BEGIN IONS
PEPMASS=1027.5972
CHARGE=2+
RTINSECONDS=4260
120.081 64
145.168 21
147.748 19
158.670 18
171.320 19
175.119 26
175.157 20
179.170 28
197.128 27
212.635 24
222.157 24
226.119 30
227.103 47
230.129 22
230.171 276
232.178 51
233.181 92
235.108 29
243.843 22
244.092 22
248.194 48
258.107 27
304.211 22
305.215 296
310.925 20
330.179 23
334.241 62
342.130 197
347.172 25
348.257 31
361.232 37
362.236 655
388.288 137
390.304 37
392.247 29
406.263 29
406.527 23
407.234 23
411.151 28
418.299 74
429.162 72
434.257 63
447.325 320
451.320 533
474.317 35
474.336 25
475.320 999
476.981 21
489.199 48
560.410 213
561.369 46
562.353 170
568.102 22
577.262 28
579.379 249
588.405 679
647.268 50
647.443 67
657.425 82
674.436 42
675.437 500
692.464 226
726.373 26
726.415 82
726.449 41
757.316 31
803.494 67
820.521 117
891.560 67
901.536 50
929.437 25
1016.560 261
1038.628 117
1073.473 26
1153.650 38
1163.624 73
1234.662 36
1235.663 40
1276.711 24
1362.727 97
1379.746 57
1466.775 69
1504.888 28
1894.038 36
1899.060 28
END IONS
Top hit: [TMTpro]-GLISPEDFAQLQK[TMTpro] (very high, 99%)
Calculated mass: 2053.1705 Da | Precursor mass error: +4.6 ppm | Matched intensity: 77% | Protein's organism: Rattus norvegicus | Neutral mass: 2053.180 Da | Order not shown by the fragments: P5-E6
Peak identities: immonium F at 120.081, internal PE at 227.103, cleaved tag at 305.215, a1 at 334.241, internal PED at 342.130, internal FAQ at 347.172, b1 at 362.236, internal SPED at 429.162, a2 at 447.325, y1 at 451.320, b2 at 475.320, internal PEDF at 489.199, a3 at 560.410, y2-H2O at 561.369, y2-NH3 at 562.353, y2 at 579.379, b3 at 588.405, a4 at 647.443, b4-H2O at 657.425, b4 at 675.437, y3 at 692.464, y4-NH3 at 803.494, y4 at 820.521, y5 at 891.560, b6 at 901.536, b7 at 1016.560, y6 at 1038.628, y7 at 1153.650, b8 at 1163.624, b9 at 1234.662, b9 M+1 at 1235.663, b10 at 1362.727, y9 at 1379.746, y10 at 1466.775

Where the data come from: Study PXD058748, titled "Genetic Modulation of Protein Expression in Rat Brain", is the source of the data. The sample originates from Rattus norvegicus. Experimental condition: material: whole brain. Peptides were generated by digestion with trypsin. MS instrument: Orbitrap Fusion | fragmentation: HCD.